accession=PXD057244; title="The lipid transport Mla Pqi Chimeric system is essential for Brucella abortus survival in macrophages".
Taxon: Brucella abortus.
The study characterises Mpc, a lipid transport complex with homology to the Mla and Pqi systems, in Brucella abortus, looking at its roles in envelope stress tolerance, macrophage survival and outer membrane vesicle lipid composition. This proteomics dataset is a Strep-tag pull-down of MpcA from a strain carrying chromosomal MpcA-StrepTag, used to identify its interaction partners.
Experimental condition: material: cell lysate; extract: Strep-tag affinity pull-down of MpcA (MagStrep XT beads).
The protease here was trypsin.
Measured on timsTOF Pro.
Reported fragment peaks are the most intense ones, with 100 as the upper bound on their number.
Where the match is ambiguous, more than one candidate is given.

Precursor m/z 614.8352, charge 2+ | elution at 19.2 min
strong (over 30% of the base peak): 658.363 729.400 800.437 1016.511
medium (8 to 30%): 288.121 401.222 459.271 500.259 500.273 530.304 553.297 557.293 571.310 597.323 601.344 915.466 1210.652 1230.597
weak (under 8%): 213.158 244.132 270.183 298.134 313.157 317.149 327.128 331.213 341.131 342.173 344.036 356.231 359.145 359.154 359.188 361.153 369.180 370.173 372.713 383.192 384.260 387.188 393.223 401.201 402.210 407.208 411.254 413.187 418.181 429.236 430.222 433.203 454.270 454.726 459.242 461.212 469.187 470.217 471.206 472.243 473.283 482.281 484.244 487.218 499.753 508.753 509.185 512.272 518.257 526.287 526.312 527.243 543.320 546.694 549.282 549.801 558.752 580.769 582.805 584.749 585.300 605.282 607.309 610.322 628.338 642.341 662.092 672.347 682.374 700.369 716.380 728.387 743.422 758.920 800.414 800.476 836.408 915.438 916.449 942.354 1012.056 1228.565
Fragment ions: 331.213 (y3 +GVR); 459.271 (y4 +Q); 530.304 (y5 +A); 601.344 (y6 +A); 658.363 (y7 +G); 729.400 (y8 +A); 800.437 (y9 +A); 915.466 (y10 +D); 1016.511 (y11 +T); 508.753 (y11++); 213.158 (b2 +LV); 429.236 (b4 +TD); 500.273 (b5 +A); 571.310 (b6 +A); 628.338 (b7 +G); 499.753 (y11-H2O++); 549.282 (y12-H2O++); 553.297 (b6-H2O); 610.322 (b7-H2O); 288.121 (internal TDA); 359.154 (internal TDAA); 387.188 (internal VTDA)
Candidate: LVTDAAGAAQGVR
How sure: very strong
Formula: C51H89N17O18; Share of listed intensity explained: 61%; Backbone bonds with an ion: 9 of 12; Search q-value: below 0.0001; Source protein: Accessory factor UbiK family protein (BruAb1_1516, Q57BZ0); Position in protein: 15-27; Species: Brucella abortus; Observed mass: 1227.656 Da; Stretches of unproven order: L1-V2, G11-R13